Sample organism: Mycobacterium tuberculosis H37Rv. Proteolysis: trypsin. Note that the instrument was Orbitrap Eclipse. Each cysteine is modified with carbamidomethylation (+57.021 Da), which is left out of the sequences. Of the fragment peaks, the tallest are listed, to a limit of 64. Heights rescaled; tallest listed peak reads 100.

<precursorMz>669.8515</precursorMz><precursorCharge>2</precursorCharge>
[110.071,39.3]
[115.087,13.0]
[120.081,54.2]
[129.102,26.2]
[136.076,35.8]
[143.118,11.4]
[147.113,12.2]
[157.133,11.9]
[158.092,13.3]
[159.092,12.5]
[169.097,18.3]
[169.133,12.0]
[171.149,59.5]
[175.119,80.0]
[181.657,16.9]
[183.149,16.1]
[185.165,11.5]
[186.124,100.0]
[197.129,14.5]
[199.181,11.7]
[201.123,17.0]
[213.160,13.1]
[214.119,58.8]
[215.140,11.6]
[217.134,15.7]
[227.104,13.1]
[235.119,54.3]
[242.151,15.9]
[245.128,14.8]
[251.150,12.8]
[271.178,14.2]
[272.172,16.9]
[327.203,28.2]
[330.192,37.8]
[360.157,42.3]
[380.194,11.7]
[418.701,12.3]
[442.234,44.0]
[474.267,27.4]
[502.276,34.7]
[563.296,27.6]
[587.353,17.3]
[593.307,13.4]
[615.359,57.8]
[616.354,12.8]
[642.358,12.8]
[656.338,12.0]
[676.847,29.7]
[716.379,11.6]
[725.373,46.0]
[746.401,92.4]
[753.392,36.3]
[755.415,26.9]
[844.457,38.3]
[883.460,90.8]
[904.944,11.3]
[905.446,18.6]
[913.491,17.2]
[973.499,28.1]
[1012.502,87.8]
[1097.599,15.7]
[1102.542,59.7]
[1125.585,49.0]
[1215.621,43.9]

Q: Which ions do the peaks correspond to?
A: 175.119 = y1 +R, 502.276 = y5, 615.359 = y6 +L, 746.401 = y7 +M, 883.460 = y8 +H, 442.234 = y8++, 1012.502 = y9 +E, 1125.585 = y10 +I, 563.296 = y10++, 214.119 = b2 +NV, 327.203 = b3 +I, 593.307 = b5 +EH, 158.092 = y1-NH3, 186.124 = a2, 185.165 = int VI-CO, 213.160 = int VI, 380.194 = int IEH, 110.071 = imm. H

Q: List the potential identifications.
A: NVIEHMLANAAR, confident, 99%
Probably mixed in: VVPFDPHLEEGAEIALDR, charge 3, m/z 669.68; its peaks: 474.267 = y4, 587.353 = y5, 844.457 = y8, 973.499 = y9, 1102.542 = y10, 1215.621 = y11